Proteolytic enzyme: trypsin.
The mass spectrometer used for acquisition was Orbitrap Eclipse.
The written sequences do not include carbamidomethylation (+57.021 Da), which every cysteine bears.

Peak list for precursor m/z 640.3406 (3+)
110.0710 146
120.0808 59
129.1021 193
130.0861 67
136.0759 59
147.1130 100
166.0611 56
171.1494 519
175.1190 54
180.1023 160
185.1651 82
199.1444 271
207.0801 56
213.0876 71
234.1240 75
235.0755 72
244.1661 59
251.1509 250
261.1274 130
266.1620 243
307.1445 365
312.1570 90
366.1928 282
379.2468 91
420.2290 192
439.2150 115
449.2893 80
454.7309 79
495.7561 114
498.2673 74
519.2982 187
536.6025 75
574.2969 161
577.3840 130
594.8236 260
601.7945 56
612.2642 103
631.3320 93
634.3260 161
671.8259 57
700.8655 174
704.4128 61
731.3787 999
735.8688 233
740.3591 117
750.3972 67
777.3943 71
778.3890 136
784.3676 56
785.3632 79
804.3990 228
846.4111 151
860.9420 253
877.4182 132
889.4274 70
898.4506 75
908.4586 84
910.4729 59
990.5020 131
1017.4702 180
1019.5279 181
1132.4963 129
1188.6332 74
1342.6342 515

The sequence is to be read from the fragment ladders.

The precursor is at m/z 640.3406, its charge is 3+, and its neutral mass is 1918.000 Da.

y ladder as read from the C-terminus, with water plus a proton (19.018) as the base:
y1 147.1130: +128.0952 = K
y2 307.1445: +160.0315 = C(+57.02)
y3 420.2290: +113.0845 = L/I
y4 519.2982: +99.0692 = V
y5 634.3260: +115.0278 = D
y6 731.3787: +97.0527 = P
y7 846.4111: +115.0324 = D
y9 1017.4702: +171.0591 = possibly G + N
y10 1132.4963: +115.0261 = D
y12 1342.6342: +210.1379 = possibly L/I + P
From the final y ion to the whole peptide (MH+): 576.37 = a stretch that the mass alone does not identify

Stepping through the b ions from the N-terminus, beginning from a proton (1.007):
b2 199.1444: +198.1371 = a mass that would fit V + V
b4 449.2893: +250.1449 = possibly H + L/I
b5 577.3840: +128.0947 = K
b? 1188.6332: +611.2492 = a stretch that the mass alone does not identify

Result: <gap 198.1371><gap 250.1449>K<gap 210.1379>D<gap 171.0591>DPDVLCK, incomplete where a mass is shown. L is written for L/I.

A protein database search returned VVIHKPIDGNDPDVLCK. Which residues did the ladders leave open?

Gap 198.1371 -> VV (198.137)
Gap 250.1449 -> IH (250.143)
Gap 210.1379 -> PI (210.137)
Gap 171.0591 -> GN (171.064)
Peptide mass: 1917.998 Da (calculated).

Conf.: 0.99
Interpreted peaks: 110.07 [immonium H]; 129.10 [y1-H2O]; 130.09 [y1-NH3]; 147.11 [y1]; 171.15 [a2]; 199.14 [b2]; 213.09 [internal-DP]; 251.15 [internal-IH]; 266.16 [internal-HK]; 307.14 [y2]; 312.16 [internal-PDV]; 366.19 [y6++]; 379.25 [internal-IHK]; 420.23 [y3]; 449.29 [b4]; 519.30 [y4]; 536.60 [y14+++]; 574.30 [y15+++]; 577.38 [b5]; 594.82 [b11++]; 612.26 [internal-PIDGND]; 634.33 [y5]; 671.83 [y12++]; 700.87 [b13++]; 731.38 [y6]; 735.87 [y13++]; 750.40 [b14++]; 804.40 [y14++]; 846.41 [y7]; 860.94 [y15++]; 910.47 [y16++]; 1017.47 [y9]; 1132.50 [y10]; 1188.63 [b11]; 1342.63 [y12]